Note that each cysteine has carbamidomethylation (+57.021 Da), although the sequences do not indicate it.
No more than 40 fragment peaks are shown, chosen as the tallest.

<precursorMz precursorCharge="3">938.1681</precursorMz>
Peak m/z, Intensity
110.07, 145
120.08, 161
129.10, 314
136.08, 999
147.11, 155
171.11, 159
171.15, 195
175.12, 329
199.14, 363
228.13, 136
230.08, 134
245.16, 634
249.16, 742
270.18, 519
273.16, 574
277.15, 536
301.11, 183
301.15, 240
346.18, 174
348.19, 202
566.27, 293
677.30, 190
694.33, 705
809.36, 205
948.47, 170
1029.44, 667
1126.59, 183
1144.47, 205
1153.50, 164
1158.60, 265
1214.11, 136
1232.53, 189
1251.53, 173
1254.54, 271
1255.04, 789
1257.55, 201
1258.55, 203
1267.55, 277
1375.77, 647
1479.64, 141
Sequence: VVAVQPVDM[Oxidation]FPHTPHVENVVLLEAR (0.60); alternatively anything else (0.40)
Neutral mass: 2811.482 Da
What each peak is:
immonium H 110.07
immonium F 120.08
a2+ 171.15
y1+ 175.12
b2+ 199.14
b3+ 270.18
y20-CH4SO++ 1126.59
y20++ 1158.60
y21-NH3++ 1214.11
y12+ 1375.77

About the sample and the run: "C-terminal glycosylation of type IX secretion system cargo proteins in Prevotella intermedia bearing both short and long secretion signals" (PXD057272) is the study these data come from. The sample material stems from Prevotella intermedia ATCC 25611 = DSM 20706. The study characterises C-terminal glycosylation and signal cleavage of type IX secretion system cargo proteins in Prevotella intermedia, which carry short or long C-terminal signal domains. Membrane and outer membrane vesicle fractions were partially deglycosylated, separated by SDS-PAGE into gel segments and analysed by LC-MS/MS; culture fluid proteins below 10 kDa were analysed to locate cleavage sites. Sample conditions: strain: ATCC 25611; medium: brain-heart infusion and tryptic soy broth with hemin, vitamin K and cysteine; time: 24 h growth. Proteolysis was carried out with trypsin. Instrument of acquisition: Orbitrap Fusion Lumos.